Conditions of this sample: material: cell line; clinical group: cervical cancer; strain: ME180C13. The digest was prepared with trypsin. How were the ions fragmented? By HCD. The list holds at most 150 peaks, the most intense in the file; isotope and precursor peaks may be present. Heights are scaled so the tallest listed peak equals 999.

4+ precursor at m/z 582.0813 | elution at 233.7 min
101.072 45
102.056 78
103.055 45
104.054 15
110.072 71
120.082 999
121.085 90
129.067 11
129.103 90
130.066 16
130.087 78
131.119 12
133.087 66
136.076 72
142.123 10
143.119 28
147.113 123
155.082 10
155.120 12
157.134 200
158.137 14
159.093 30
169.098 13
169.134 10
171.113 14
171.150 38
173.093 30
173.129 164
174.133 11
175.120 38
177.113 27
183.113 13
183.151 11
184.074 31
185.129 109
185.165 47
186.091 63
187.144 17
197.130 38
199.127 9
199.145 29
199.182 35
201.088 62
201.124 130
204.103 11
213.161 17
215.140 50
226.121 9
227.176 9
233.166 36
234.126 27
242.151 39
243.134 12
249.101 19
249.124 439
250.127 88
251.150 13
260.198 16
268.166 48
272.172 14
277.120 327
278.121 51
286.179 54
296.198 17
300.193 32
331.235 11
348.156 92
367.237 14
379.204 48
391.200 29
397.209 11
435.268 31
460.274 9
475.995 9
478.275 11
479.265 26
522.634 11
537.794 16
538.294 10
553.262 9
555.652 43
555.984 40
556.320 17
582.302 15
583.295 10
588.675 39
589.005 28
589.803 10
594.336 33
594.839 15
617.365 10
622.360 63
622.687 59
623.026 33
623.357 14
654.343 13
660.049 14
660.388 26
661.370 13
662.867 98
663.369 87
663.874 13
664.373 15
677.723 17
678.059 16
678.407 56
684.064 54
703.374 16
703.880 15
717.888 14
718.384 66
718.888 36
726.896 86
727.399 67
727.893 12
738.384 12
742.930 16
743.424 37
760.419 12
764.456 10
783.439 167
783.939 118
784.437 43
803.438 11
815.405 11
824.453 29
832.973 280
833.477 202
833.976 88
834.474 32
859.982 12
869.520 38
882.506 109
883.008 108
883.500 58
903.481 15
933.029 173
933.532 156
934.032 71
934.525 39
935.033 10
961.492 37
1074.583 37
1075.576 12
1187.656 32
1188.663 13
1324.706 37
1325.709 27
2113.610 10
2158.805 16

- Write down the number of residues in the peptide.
  It contains 20 residues.

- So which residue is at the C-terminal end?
  It is lysine (K).

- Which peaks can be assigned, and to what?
  y1 +K (147.113) | y2 +L (260.198) | y3 +A (331.235) | y4 +E (460.274) | y8 (961.492) | y9 +L (1074.583) | y9++ (537.794) | y10 +L (1187.656) | y10++ (594.336) | y11++ +H (662.867) | y12++ +Q (726.896) | y13++ +I (783.439) | y14++ +V (832.973) | y14+++ (555.652) | y15++ +V (882.506) | y15+++ (588.675) | y16++ +T (933.029) | y16+++ (622.360) | y17+++ +L (660.049) | b2 +FE (277.120) | b3 +A (348.156) | b7 (760.419) | y1-H2O (129.103) | y1-NH3 (130.087) | y12-H2O++ (717.888) | y12-NH3++ (718.384) | y14-NH3++ (824.453) | b15-H2O++ (859.982) | a2 (249.124) | internal-AL-CO (157.134) | internal-VV-CO (171.150) | internal-EA-CO (173.093) | internal-TV-CO (173.129) | internal-TV-H2O (183.113) | internal-AL (185.129) | internal-VI-CO (185.165) | internal-LT-CO (187.144) | internal-LT-H2O (197.130) | internal-VV (199.145) | internal-LL-CO (199.182) | internal-EA (201.088) | internal-TV (201.124) | internal-VI (213.161) | internal-LT (215.140) | internal-LL (227.176) | internal-IQ (242.151) | internal-HL (251.150) | internal-ALT-H2O (268.166) | internal-ALT (286.179) | internal-TVV (300.193) | imm(Q) (101.072) | imm(E) (102.056) | imm(H) (110.072) | imm(F) (120.082) | imm(F) 13C (121.085) | internal-AL-CO 13C (158.137) | internal-TV-CO 13C (174.133) | a2 13C (250.127) | b2 13C (278.121) | y9++ 13C (538.294) | y14+++ 13C (555.984) | y14+++ 13C2 (556.320) | y15+++ 13C (589.005) | y10++ 13C (594.839) | y17+++ 13C (660.388) | y11++ 13C (663.369) | y11++ 13C2 (663.874) | y11++ 13C3 (664.373) | y12-NH3++ 13C (718.888) | y12++ 13C (727.399) | y13++ 13C (783.939) | y13++ 13C2 (784.437) | y14++ 13C (833.477) | y14++ 13C2 (833.976) | y14++ 13C3 (834.474) | y15++ 13C (883.008) | y16++ 13C (933.532) | y16++ 13C2 (934.032) | y10 13C (1188.663)

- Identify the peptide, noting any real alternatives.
  FEALTVVIQHLLSEREEALK (prob. 0.99)

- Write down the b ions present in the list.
  b2, b3 and b7.

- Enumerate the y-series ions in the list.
  y1, y2, y3, y4, y8, y9, y10, y11, y12, y13, y14, y15, y16 and y17.

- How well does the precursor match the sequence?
  The calculated m/z comes out at 582.0758, for an error of +9.5 ppm.